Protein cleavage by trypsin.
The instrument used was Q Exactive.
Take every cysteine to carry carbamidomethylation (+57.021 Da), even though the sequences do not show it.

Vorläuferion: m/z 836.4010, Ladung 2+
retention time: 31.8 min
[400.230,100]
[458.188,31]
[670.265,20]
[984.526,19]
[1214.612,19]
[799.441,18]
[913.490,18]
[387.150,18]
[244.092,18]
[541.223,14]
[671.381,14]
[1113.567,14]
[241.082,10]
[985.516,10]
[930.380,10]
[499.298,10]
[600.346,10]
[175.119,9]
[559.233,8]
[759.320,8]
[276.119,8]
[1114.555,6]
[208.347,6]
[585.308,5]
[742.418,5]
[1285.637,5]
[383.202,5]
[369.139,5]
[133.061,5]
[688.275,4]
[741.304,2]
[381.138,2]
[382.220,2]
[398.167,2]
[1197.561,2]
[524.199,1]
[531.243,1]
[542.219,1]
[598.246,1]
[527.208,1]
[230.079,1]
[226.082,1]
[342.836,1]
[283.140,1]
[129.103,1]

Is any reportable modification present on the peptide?
Yes, the following: acetylation on the N-terminus.

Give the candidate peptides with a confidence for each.
(ac)-TDQATEANGAATVPQR - 0.99

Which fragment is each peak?
* 175.119 = y1
* 241.082 = b2-18
* 244.092 = internal DQ
* 369.139 = b3-18
* 382.220 = y3-18
* 383.202 = y3-17
* 387.150 = b3
* 400.230 = y3
* 458.188 = b4
* 499.298 = y4
* 531.243 = a5
* 541.223 = b5-18
* 559.233 = b5
* 600.346 = y5
* 670.265 = b6-18
* 671.381 = y6
* 688.275 = b6
* 741.304 = b7-18
* 742.418 = y7
* 759.320 = b7
* 799.441 = y8
* 913.490 = y9
* 930.380 = b9
* 984.526 = y10
* 1113.567 = y11
* 1214.612 = y12
* 1285.637 = y13

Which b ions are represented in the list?
b3, b4, b5, b6, b7 and b9.